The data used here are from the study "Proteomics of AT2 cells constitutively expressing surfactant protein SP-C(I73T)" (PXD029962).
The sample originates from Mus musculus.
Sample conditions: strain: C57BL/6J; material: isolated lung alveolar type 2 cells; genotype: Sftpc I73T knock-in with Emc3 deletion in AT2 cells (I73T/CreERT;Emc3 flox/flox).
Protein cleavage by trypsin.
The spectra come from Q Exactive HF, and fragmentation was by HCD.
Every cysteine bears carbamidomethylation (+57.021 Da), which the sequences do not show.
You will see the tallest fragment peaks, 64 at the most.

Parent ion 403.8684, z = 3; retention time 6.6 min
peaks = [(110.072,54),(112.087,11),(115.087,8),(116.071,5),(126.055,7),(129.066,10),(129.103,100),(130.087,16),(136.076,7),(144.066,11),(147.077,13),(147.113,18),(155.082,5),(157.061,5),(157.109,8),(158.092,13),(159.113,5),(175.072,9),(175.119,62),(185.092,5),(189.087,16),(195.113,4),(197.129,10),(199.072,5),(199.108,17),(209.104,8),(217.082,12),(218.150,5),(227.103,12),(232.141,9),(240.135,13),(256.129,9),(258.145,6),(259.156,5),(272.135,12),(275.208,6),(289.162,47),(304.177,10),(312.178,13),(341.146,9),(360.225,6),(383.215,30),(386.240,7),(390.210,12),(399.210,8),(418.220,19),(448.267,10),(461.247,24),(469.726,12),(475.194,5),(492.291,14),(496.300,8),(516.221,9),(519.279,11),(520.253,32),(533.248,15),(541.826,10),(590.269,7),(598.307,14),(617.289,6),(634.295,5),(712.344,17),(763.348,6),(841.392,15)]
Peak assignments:
147.113: y1+
275.208: y2+
519.279: y4+
304.177: b2+
418.220: b3+
533.248: b4+
590.269: b5+
129.103: y1-H2O+
130.087: y1-NH3+
386.240: y3-H2O+
516.221: b4-NH3+
112.087: Imm-R-NH3
Ranked matches:
  RFNDGTDEKK - 0.90
Mods: none
Elemental formula: C50H80N16O19
Mass error: +4.0 ppm
Bonds covered: 7 of 9
From protein: ATP synthase F(1) complex subunit alpha, mitochondrial (Atp5f1a, Q03265)
Taxon: Mus musculus
Measured neutral mass: 1208.583 Da
Stretches of unproven order: R1-F2, D7-E8
Looks chimeric with: SSVPENHAQSR (3+), giving b2+ 175.072, y1+ 175.119, y3+ 390.210, y4+ 461.247, y5+ 598.307, y7+ 841.392